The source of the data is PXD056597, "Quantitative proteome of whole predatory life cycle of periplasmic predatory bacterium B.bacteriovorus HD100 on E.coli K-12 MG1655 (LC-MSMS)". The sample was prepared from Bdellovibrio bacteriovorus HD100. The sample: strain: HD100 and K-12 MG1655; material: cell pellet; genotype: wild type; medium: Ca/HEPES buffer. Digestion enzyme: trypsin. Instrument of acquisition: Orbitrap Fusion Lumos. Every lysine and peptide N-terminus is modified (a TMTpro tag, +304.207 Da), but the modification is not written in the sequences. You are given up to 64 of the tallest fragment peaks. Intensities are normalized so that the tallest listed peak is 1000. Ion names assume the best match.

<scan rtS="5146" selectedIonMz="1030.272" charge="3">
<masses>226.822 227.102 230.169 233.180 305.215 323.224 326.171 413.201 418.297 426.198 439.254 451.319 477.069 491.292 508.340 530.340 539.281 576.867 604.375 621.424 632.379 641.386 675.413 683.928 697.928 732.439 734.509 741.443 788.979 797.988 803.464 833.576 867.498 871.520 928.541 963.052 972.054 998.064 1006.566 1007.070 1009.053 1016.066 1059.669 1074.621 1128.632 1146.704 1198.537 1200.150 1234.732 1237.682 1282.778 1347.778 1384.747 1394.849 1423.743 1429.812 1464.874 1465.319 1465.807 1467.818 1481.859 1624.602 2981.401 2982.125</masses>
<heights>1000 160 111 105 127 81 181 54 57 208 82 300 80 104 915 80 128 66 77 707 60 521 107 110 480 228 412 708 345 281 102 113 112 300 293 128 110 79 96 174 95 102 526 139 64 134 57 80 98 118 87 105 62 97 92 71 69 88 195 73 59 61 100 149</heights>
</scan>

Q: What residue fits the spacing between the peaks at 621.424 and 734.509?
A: Observed difference: 113.085. Matching residue: leucine or isoleucine (L/I). Residue mass: 113.084.

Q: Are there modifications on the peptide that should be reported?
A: No reportable modification.

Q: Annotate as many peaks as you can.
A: 451.319 = y1 +K | 508.340 = y2 +G | 621.424 = y3 +L | 734.509 = y4 +I | 833.576 = y5 +V | 1059.669 = y7 +PE | 530.340 = y7^2 | 1146.704 = y8 +S | 1347.778 = y10 +NS | 418.297 = b1 +L | 576.867 = b6^2 | 641.386 = b7^2 +E | 1394.849 = b8 +I | 697.928 = b8^2 | 741.443 = b9^2 +S | 797.988 = b10^2 +L | 871.520 = b11^2 +F | 928.541 = b12^2 +N | 972.054 = b13^2 +S | 632.379 = b7-H2O^2 | 732.439 = b9-H2O^2 | 788.979 = b10-H2O^2 | 963.052 = b13-H2O^2 | 1006.566 = b14-H2O^2 | 227.102 = int PE | 326.171 = int PEV | 413.201 = int SPEV | 439.254 = int PEVI | 305.215 = tag ion | 1007.070 = b14-H2O^2+i

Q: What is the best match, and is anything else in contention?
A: LKGASSEISLFNSSPEVILGK (confidence 0.99)

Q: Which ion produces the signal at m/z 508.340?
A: m/z 508.340 is labelled y2, which refers to the last 2 residues (GK), charge 1+.

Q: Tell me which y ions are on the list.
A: y1, y2, y3, y4, y5, y7, y8 and y10.

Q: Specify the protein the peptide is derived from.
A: DUF992 domain-containing protein (Bd2918, Q6MJ65), residues 142 to 162.

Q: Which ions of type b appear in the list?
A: b1, b6, b7, b8, b9, b10, b11, b12 and b13.